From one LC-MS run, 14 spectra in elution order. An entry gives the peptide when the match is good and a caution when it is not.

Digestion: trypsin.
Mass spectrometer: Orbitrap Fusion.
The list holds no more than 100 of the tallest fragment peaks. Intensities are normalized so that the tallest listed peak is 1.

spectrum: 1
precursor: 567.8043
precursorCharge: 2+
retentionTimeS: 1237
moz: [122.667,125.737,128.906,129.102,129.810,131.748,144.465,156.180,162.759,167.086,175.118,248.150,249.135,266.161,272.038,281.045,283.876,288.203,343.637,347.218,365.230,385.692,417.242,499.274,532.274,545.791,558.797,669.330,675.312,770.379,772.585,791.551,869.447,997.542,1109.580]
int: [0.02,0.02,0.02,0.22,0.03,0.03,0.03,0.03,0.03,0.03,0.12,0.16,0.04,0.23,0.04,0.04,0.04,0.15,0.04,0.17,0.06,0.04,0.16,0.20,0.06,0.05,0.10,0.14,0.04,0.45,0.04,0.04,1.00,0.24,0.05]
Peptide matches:
* HKVTHDELR (prob. 0.99)
Modifications: none | Backbone bonds with an ion: 8 of 8 | Order not fixed by the main ion series: none
Ion assignments:
869.447  y7
770.379  y6
997.542  y8
266.161  b2
499.274  y8^2+
347.218  b3-H2O
248.150  b2-H2O
417.242  y3
288.203  y2
669.330  y5
175.118  y1
558.797  parent-H2O^2+
532.274  y4
365.230  b3
249.135  b2-NH3
385.692  y6^2+

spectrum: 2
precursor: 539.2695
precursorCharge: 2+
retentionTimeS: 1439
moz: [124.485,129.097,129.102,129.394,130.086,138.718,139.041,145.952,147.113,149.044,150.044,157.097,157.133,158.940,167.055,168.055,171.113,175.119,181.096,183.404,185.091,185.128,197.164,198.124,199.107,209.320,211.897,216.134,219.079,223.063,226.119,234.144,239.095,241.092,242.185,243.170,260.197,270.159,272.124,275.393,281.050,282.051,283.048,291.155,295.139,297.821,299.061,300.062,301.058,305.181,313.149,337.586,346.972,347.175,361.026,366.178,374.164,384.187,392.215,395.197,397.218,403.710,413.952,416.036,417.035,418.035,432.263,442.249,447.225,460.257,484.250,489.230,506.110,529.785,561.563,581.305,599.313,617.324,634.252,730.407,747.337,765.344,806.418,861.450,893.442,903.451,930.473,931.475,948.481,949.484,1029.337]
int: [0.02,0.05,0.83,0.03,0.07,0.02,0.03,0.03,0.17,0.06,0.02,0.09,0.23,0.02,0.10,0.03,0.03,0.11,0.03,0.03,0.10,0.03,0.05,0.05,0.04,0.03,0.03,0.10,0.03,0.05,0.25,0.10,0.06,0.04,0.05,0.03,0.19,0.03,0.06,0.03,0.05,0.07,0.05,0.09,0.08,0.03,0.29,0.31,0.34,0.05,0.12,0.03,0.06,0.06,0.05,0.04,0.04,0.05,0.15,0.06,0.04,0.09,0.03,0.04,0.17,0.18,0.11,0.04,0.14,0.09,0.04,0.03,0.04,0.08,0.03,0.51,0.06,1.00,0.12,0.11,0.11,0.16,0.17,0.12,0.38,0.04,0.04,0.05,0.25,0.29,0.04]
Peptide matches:
* SPSPQPPPDR (prob. 0.90)
Modifications: none | Backbone bonds with an ion: 5 of 9 | Order not fixed by the main ion series: S1-P2, P4-Q5, P7-D9
Ion assignments:
581.305  y5
893.442  y8
806.418  y7
447.225  y8^2+
175.119  y1
185.091  b2
291.155  y5^2+
157.097  a2
403.710  y7^2+
272.124  b3
395.197  y7-NH3^2+
484.250  y4
Looks chimeric with: KSMIPQSASK/2 at m/z 538.79, with y1 147.113, b2 216.134, y2 234.144, y3 305.181, b3 347.175, y4 392.215, b4 460.257, y6 617.324, y7 730.407, y8 861.450, b9 930.473, y9 948.481

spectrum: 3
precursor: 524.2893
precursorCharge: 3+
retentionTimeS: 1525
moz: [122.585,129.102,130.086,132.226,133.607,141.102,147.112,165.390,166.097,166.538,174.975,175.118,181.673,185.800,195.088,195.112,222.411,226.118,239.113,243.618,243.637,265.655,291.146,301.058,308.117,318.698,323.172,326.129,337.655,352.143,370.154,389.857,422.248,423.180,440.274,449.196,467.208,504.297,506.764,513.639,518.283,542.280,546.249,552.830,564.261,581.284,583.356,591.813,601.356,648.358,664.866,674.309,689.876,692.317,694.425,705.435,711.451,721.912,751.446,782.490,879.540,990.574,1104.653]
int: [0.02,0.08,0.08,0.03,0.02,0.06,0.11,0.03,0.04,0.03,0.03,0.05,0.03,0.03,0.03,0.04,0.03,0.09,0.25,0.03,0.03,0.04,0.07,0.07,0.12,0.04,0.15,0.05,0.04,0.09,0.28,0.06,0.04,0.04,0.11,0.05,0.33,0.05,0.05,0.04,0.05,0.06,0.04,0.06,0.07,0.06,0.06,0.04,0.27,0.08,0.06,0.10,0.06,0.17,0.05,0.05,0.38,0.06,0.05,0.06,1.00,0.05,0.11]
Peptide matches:
* HTMPPQPAPRPTIK (prob. 0.99)
Modifications: none | Backbone bonds with an ion: 8 of 13 | Order not fixed by the main ion series: H1-T2, P9-I13
Ion assignments:
879.540  y8
711.451  y6
467.208  b4
370.154  b3
601.356  y11^2+
239.113  b2
692.317  b6
323.172  internal PPQ
147.112  y1
440.274  y8^2+
1104.653  y10
674.309  b6-H2O
352.143  b3-H2O
226.118  internal PQ
129.102  y1-H2O
130.086  y1-NH3
564.261  b5
782.490  y7
552.830  y10^2+
449.196  b4-H2O
990.574  y9-NH3
694.425  y6-NH3
518.283  parent-H2O^3+
546.249  b5-H2O
195.112  internal PP
422.248  internal PAPR
337.655  b6-H2O^2+

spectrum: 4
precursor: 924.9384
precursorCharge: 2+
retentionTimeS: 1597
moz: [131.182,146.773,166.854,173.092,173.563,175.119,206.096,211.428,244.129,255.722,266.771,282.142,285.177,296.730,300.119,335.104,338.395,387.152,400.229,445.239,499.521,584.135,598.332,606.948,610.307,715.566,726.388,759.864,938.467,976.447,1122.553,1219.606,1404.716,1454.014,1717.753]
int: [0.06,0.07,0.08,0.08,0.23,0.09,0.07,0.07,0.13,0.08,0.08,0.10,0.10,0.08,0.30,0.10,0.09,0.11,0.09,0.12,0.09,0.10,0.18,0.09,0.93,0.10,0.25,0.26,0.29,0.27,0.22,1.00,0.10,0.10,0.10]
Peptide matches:
* TAASPSDPPSPDQPTPQR (prob. 0.99)
Modifications: none | Backbone bonds with an ion: 10 of 17 | Order not fixed by the main ion series: T1-A2, P5-D7, P9-S10, P11-D12, P14-T15, P16-Q17
Ion assignments:
1219.606  y11
610.307  y11^2+
300.119  internal PSD
938.467  y8
759.864  y14^2+
726.388  y6
1122.553  y10
598.332  y5
244.129  b3
387.152  internal SPSD
400.229  y3
175.119  y1
173.092  b2

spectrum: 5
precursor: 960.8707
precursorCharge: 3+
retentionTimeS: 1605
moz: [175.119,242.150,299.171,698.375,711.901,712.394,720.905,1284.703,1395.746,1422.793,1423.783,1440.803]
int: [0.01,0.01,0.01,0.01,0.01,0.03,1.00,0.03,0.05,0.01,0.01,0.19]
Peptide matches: unidentified

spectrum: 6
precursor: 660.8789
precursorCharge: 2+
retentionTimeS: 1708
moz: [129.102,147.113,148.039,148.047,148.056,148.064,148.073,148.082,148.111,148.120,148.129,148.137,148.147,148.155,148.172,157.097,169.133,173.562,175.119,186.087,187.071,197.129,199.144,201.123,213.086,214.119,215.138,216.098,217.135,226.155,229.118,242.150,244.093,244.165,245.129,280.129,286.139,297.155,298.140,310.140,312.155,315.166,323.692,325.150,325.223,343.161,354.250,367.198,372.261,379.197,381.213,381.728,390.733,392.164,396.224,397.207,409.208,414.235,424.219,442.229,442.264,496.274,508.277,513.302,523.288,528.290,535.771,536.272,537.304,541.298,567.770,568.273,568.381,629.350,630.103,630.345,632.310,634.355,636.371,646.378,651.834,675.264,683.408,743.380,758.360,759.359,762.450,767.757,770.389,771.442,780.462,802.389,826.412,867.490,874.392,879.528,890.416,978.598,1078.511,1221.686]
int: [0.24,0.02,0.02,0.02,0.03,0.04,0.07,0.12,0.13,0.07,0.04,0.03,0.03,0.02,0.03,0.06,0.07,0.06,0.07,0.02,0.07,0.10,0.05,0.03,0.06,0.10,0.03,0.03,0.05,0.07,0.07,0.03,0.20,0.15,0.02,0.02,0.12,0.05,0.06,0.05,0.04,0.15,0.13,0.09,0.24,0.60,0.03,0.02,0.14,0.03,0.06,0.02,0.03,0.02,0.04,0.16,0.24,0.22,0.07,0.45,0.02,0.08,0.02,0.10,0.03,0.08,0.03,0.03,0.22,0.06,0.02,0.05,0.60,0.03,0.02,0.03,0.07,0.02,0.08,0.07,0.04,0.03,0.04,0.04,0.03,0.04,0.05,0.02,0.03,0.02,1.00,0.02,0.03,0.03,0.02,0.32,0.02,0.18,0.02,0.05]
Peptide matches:
* NDIVVTKKEFK (prob. 0.90)
Modifications: none | Backbone bonds with an ion: 4 of 10 | Order not fixed by the main ion series: N1-I3, T6-F10
Ion assignments:
780.462  y6
343.161  b3
442.229  b4
879.528  y7
129.102  y1-H2O
414.235  a4
978.598  y8
315.166  a3
513.302  a5
325.150  b3-H2O
424.219  b4-H2O
541.298  b5
762.450  y6-H2O
390.733  y6^2+
523.288  b5-H2O
147.113  y1
381.728  y6-H2O^2+

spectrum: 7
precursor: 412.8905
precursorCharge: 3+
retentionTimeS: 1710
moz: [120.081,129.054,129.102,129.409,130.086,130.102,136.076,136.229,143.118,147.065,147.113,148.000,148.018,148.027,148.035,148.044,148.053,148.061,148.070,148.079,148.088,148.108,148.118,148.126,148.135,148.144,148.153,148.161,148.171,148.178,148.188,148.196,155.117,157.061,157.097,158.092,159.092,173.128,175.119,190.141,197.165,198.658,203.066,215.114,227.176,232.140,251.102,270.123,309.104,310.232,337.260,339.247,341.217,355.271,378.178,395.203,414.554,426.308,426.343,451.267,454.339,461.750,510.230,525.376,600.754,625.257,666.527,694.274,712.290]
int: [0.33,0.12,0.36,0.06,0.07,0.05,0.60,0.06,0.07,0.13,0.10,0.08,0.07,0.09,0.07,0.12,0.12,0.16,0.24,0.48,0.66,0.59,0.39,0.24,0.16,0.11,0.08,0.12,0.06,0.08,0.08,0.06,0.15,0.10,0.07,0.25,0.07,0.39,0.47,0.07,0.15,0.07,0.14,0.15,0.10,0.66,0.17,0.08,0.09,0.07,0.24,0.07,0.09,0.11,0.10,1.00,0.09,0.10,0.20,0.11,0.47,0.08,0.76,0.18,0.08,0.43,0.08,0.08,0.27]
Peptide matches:
* KLLVASDDYGR (prob. 0.99)
Modifications: none | Backbone bonds with an ion: 8 of 10 | Order not fixed by the main ion series: K1-L3
Ion assignments:
395.203  y3
510.230  y4
232.140  y2
136.076  Y immonium
175.119  y1
454.339  b4
625.257  y5
712.290  y6
158.092  y1-NH3
337.260  b3-H2O
426.343  a4
525.376  b5
215.114  y2-NH3
203.066  internal SD
355.271  b3
227.176  internal LL
378.178  y3-NH3
694.274  y6-H2O

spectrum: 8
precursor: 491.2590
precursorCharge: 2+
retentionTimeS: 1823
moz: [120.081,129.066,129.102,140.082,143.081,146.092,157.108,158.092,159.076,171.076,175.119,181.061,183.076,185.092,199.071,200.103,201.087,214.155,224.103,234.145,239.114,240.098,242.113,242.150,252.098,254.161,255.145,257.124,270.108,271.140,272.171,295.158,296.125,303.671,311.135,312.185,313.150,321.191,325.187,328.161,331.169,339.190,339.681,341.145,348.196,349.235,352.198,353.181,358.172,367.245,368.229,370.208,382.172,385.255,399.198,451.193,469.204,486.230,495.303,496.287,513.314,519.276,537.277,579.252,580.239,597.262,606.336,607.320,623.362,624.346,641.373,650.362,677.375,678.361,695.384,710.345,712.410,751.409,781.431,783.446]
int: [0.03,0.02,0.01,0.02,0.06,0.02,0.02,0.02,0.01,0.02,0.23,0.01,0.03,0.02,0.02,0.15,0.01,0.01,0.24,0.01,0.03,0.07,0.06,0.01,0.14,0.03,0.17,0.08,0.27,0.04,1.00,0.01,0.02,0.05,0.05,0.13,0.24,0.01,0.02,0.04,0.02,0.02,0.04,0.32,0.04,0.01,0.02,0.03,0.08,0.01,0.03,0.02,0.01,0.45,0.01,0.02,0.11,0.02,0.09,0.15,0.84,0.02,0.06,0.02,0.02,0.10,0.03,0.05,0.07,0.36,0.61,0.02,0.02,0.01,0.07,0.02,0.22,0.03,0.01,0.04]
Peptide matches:
* (-17.03)-QSAAQQLPR (prob. 0.99)
Modifications: cyclisation to pyroglutamate on the N-terminus | Backbone bonds with an ion: 7 of 8 | Order not fixed by the main ion series: Q1-S2
Ion assignments:
272.171  y2
513.314  y4
641.373  y5
385.255  y3
624.346  y5-NH3
341.145  b4
270.108  b3
313.150  a4
175.119  y1
712.410  y6
255.145  y2-NH3
496.287  y4-NH3
200.103  internal AQ
252.098  b3-H2O
469.204  b5
597.262  b6
495.303  y4-H2O
257.124  internal QQ
358.172  internal SAAQ
695.384  y6-NH3
143.081  internal AA
242.113  a3
348.196  y6-NH3^2+
783.446  y7
328.161  internal AQQ
271.140  internal AAQ
368.229  y3-NH3
254.161  y2-H2O
580.239  b6-NH3
171.076  a2
710.345  b7
199.071  b2
370.208  internal QQL
158.092  y1-NH3
157.108  y1-H2O
579.252  b6-H2O
451.193  b5-H2O
242.150  internal QL
214.155  internal QL-CO
367.245  y3-H2O
181.061  b2-H2O
159.076  internal SA
399.198  internal AAQQ
321.191  y5^2+

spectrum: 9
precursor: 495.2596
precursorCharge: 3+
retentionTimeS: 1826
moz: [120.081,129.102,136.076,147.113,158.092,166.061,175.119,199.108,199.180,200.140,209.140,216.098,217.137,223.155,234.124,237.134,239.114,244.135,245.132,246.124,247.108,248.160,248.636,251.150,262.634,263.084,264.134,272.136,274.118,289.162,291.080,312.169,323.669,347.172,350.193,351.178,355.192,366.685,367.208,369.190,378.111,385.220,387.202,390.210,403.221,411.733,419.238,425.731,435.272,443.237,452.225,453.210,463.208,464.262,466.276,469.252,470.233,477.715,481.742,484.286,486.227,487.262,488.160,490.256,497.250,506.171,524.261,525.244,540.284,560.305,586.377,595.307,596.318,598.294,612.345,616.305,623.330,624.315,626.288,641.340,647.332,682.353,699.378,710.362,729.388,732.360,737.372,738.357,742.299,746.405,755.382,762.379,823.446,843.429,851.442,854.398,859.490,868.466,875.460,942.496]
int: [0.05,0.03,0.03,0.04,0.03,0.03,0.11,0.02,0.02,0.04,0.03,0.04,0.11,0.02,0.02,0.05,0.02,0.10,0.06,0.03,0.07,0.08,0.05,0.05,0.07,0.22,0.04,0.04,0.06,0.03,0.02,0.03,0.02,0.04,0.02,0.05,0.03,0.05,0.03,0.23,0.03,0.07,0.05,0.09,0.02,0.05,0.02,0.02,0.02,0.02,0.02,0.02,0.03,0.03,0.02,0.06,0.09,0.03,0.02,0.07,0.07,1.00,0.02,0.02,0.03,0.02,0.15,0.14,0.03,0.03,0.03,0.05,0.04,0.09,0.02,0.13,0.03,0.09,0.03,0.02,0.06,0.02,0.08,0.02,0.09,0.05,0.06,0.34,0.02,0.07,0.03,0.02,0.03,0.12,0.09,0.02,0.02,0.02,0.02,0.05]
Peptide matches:
* QYIHVNIEPTNR (prob. 0.99)
Modifications: none | Backbone bonds with an ion: 9 of 11 | Order not fixed by the main ion series: Q1-I3
Ion assignments:
487.262  y4
738.357  b6-NH3
369.190  b6-H2O^2+
524.261  b4-H2O
525.244  b4-NH3
616.305  y5
843.429  y7
175.119  y1
244.135  y4^2+
470.233  y4-NH3
390.210  y3
729.388  y6
624.315  b5-NH3
851.442  b7-NH3
598.294  y5-H2O
262.634  b4-H2O^2+
737.372  b6-H2O
274.118  b2-H2O
469.252  y4-H2O
942.496  y8
351.178  internal HVN
237.134  internal HV
251.150  internal IH
387.202  b3-H2O
264.134  a2
216.098  internal TN
272.136  y2-NH3
755.382  b6
289.162  y2
464.262  internal IHVN
540.284  y9^2+
623.330  b5-H2O
209.140  internal HV-CO
136.076  Y immonium
158.092  y1-NH3
312.169  b5-H2O^2+
868.466  b7
199.108  internal PT
425.731  b7-H2O^2+
641.340  b5
223.155  internal IH-CO
490.256  b8-H2O^2+

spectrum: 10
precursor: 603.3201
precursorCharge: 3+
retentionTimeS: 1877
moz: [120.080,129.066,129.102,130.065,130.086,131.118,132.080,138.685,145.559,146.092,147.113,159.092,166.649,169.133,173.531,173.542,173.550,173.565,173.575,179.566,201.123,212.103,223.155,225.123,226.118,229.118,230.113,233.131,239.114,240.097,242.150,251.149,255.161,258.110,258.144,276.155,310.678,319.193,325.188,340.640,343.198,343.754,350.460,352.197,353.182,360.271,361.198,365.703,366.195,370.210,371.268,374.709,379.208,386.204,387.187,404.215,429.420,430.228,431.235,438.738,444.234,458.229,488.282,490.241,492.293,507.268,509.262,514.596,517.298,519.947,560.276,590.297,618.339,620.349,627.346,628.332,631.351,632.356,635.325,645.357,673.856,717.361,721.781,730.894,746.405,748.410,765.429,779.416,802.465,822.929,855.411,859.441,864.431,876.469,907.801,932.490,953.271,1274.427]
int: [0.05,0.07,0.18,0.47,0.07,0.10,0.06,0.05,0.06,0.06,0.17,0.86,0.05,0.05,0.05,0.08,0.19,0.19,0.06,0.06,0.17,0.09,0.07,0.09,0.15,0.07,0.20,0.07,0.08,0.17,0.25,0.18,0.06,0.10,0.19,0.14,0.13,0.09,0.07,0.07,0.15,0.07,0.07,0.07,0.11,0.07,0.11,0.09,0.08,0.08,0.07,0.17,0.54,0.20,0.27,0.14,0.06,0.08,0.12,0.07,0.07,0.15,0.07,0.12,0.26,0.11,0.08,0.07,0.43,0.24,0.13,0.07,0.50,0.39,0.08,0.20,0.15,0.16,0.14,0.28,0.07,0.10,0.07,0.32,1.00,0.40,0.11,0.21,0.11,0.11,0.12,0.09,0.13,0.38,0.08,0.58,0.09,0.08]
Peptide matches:
* LQHLQQQWTQLQEK (prob. 0.99)
Modifications: none | Backbone bonds with an ion: 12 of 13 | Order not fixed by the main ion series: L1-Q2
Ion assignments:
746.405  y6
159.092  W immonium
932.490  y7
379.208  b3
517.298  y4
748.410  b6
620.349  b5
876.469  b7
645.357  y5
387.187  y3-NH3
492.293  b4
242.150  b2
628.332  y5-NH3
230.113  internal TQ
386.204  y3-H2O
258.144  y2-H2O
129.102  y1-H2O
251.149  internal HL
240.097  internal QE-H2O
374.709  b6^2+
147.113  y1
458.229  y7-NH3^2+
343.198  internal TQL
276.155  y2
404.215  y3
310.678  b5^2+
507.268  internal QHLQ
361.198  b3-H2O
258.110  internal QE
859.441  b7-NH3
225.123  b2-NH3
365.703  b6-H2O^2+
212.103  internal TQ-H2O
627.346  y5-H2O
370.210  internal LQQ
366.195  b6-NH3^2+
430.228  b7-NH3^2+
325.188  internal TQL-H2O
438.738  b7^2+
223.155  internal HL-CO
130.086  y1-NH3

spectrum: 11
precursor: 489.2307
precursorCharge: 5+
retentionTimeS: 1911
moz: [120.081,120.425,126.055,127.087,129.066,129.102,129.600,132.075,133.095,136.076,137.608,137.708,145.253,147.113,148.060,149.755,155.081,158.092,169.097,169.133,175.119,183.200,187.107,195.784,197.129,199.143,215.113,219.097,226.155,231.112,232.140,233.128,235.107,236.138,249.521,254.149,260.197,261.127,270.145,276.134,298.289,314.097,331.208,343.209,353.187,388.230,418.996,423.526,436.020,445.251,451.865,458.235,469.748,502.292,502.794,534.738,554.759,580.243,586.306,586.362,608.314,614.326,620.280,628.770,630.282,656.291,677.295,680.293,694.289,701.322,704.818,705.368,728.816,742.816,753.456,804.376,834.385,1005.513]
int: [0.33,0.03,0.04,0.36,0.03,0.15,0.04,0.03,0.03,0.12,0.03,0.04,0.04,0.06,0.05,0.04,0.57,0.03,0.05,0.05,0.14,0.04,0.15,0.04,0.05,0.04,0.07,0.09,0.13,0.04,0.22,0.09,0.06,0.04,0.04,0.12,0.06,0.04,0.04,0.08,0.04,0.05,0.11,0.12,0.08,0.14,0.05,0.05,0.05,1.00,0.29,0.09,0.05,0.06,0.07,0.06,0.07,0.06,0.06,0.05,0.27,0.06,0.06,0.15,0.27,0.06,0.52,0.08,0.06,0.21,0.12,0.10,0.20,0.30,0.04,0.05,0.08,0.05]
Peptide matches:
* GPVPPPMHHHHHGMGMPYGGVGR (prob. 0.90)
Modifications: none | Backbone bonds with an ion: 9 of 22 | Order not fixed by the main ion series: G1-P2, P4-M16
Ion assignments:
445.251  y5
155.081  b2
127.087  a2
608.314  y6
232.140  y2
388.230  y4
175.119  y1
226.155  a3
136.076  Y immonium
254.149  b3
331.208  y3
705.368  y7
353.187  y7^2+
215.113  y2-NH3
236.138  b3-H2O
158.092  y1-NH3

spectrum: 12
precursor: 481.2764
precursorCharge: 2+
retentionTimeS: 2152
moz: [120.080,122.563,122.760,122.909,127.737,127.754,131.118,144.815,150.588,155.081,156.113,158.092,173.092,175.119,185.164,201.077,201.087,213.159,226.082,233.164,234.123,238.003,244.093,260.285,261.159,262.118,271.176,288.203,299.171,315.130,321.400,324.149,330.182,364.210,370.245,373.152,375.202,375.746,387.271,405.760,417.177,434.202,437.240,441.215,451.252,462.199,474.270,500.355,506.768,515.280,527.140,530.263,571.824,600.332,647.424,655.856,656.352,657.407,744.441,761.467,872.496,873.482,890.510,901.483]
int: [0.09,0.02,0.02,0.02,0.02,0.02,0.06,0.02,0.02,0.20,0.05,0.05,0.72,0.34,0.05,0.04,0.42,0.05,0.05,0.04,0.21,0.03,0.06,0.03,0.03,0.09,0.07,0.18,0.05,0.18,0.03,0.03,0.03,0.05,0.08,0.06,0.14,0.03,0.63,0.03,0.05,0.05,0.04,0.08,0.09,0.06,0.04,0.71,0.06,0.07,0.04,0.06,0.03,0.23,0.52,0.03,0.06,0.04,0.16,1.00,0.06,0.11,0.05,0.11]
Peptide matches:
* AENFIVLR (prob. 0.99)
Modifications: none | Backbone bonds with an ion: 7 of 7 | Order not fixed by the main ion series: none
Ion assignments:
761.467  y6
173.092  a2
500.355  y4
387.271  y3
647.424  y5
201.087  b2
175.119  y1
234.123  internal NF-CO
288.203  y2
315.130  b3
744.441  y6-NH3
375.202  internal NFI
873.482  y7-NH3
262.118  internal NF
120.080  F immonium
370.245  y3-NH3
271.176  y2-NH3
872.496  y7-H2O
244.093  internal EN
462.199  b4
226.082  internal EN-H2O
213.159  internal IV
185.164  internal IV-CO
158.092  y1-NH3
434.202  a4
890.510  y7
474.270  internal NFIV
233.164  internal FI-CO
437.240  y7-NH3^2+
261.159  internal FI

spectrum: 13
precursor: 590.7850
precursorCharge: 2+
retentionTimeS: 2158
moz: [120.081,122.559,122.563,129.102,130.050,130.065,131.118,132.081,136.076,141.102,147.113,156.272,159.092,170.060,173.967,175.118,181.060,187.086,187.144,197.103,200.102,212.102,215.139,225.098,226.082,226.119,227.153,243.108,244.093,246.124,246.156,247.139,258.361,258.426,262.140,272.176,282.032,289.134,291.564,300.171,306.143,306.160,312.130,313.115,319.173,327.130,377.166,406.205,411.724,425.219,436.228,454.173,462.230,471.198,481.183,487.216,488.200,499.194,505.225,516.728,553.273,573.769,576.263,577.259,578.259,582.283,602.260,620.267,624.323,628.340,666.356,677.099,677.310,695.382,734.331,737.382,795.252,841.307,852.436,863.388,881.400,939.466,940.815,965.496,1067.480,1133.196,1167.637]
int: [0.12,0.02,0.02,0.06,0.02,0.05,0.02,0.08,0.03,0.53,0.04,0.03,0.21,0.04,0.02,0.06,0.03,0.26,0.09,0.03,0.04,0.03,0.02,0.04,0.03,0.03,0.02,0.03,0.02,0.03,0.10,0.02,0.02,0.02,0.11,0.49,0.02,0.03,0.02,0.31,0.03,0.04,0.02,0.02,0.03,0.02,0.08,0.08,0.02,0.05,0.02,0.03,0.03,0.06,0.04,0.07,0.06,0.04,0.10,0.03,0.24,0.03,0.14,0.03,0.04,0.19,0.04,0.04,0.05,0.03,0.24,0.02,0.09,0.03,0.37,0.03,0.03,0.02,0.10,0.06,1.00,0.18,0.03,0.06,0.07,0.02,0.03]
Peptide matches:
* LWFGTAQDDK (prob. 0.99)
Modifications: none | Backbone bonds with an ion: 9 of 9 | Order not fixed by the main ion series: none
Ion assignments:
881.400  y8
272.176  a2
734.331  y7
300.171  b2
159.092  W immonium
576.263  y5
120.081  F immonium
262.140  y2
505.225  y4
677.310  y6
377.166  y3
1067.480  y9
487.216  y4-H2O
129.102  y1-H2O
863.388  y8-H2O
488.200  y4-NH3
147.113  y1
200.102  internal AQ
306.143  internal FGT
244.093  internal QD

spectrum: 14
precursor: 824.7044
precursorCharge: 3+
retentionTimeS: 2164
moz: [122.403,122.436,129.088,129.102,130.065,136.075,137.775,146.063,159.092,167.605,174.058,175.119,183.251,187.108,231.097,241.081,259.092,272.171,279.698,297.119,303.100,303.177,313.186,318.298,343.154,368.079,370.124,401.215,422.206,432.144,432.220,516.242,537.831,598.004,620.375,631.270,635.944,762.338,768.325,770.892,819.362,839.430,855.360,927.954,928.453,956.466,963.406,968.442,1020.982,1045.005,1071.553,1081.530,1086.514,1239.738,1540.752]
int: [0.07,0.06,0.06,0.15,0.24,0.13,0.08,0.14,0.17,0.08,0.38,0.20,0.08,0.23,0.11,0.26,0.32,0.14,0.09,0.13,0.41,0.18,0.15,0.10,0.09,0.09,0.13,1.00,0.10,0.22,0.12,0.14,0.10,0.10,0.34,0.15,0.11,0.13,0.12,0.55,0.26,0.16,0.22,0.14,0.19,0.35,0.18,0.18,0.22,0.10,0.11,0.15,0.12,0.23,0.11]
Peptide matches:
* (+42.01)-MEEEGGGAEPSKFLLSHDDPER (prob. 0.99)
Modifications: acetylation on the N-terminus | Backbone bonds with an ion: 14 of 21 | Order not fixed by the main ion series: G6-E9, P10-F13, P20-E21
Ion assignments:
401.215  y3
770.892  y13^2+
303.100  b2
174.058  b1
956.466  y18^2+
259.092  internal EE
241.081  internal EE-H2O
432.144  b3
855.360  y7
1020.982  y19^2+
175.119  y1
928.453  y17^2+ isotope
968.442  y8
631.270  y5
313.186  internal PSK
1081.530  y9
927.954  y17^2+
146.063  a1
516.242  y4
768.325  y6
231.097  internal EE-CO